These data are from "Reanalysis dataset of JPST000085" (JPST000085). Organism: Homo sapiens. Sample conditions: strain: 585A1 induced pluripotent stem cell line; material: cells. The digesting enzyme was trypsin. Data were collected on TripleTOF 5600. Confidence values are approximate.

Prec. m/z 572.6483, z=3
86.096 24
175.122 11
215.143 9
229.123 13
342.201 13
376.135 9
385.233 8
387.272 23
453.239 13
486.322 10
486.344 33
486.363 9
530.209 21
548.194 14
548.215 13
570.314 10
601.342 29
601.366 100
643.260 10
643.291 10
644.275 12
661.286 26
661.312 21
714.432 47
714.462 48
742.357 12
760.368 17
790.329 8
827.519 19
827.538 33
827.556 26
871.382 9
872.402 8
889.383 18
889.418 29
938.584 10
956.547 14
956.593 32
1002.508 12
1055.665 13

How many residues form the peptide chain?
15 residues in total.

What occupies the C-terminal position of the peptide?
R (arginine).

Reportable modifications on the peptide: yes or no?
Yes, namely carbamidomethylation on C2.

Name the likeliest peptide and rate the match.
SC[+57.0215]QTALVEILDVIVR
Reliability: secure, 99%
Runners-up: none in contention

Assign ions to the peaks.
86.096  imm. L/I
175.122  y(1)
376.135  b(3)
387.272  y(3)
486.344  y(4)
530.209  b(5)-H2O
548.215  b(5)
601.366  y(5)
643.291  b(6)-H2O
644.275  b(6)-NH3
661.286  b(6)
714.462  y(6)
742.357  b(7)-H2O
760.368  b(7)
827.538  y(7)
871.382  b(8)-H2O
872.402  b(8)-NH3
889.418  b(8)
938.584  y(8)-H2O
956.593  y(8)
1002.508  b(9)
1055.665  y(9)